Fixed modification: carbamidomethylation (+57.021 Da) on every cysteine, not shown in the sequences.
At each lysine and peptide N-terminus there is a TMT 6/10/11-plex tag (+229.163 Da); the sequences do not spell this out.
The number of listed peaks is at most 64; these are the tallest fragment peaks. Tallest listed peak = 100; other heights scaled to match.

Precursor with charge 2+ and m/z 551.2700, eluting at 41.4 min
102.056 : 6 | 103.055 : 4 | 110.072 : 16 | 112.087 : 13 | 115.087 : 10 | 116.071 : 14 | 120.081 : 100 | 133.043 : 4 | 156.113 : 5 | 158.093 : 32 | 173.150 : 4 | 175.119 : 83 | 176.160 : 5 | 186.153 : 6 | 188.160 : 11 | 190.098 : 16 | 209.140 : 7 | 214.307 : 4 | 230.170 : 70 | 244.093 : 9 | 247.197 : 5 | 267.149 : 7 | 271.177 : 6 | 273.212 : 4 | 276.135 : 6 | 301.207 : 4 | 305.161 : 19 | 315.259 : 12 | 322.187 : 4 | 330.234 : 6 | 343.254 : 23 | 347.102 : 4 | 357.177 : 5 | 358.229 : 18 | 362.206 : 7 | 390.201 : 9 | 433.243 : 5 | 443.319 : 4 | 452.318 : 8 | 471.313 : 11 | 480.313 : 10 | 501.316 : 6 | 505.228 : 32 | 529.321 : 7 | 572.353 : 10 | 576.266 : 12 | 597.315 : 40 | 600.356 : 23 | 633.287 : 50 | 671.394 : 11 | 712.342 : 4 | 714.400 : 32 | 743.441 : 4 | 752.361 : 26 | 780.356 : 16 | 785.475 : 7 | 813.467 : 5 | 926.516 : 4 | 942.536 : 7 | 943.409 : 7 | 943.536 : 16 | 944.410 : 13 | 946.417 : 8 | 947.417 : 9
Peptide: CDAGFFR
Certainty: 90%
Alternative assignments: nothing close
Modifications: only the fixed ones; Chemical formula: C46[13C]4H73N12[15N]O13S; Calculated monoisotopic mass: 1100.5276 Da; Precursor mass error: -2.0 ppm; Explained intensity: 57%; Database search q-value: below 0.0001; Source protein: Laminin subunit alpha-4 (Lama4, P97927); Protein positions: 67-73; Taxon: Mus musculus; Neutral mass: 1100.525 Da; Order not fixed by the main ion series: none
Ions assigned: 112.087 [R-NH3 immonium], 120.081 [F immonium], 133.043 [C(cam) immonium], 158.093 [y1-NH3], 175.119 [y1], 230.170 [whole tag], 244.093 [internal DAG], 276.135 [internal AGF], 305.161 [y2-NH3], 322.187 [y2], 362.206 [a1], 390.201 [b1], 505.228 [b2], 576.266 [b3], 597.315 [y5], 633.287 [b4], 712.342 [y6], 752.361 [a5], 780.356 [b5]
Likely also present: QIENVLR (2+), giving 471.313 [b2], 501.316 [y4], 600.356 [b3], 714.400 [b4], 743.441 [y6], 813.467 [b5]

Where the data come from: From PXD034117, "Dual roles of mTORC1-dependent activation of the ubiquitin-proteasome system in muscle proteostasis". The sample originates from Mus musculus. The sample: material: skeletal muscle. Protease used: trypsin. Which instrument? Q Exactive HF.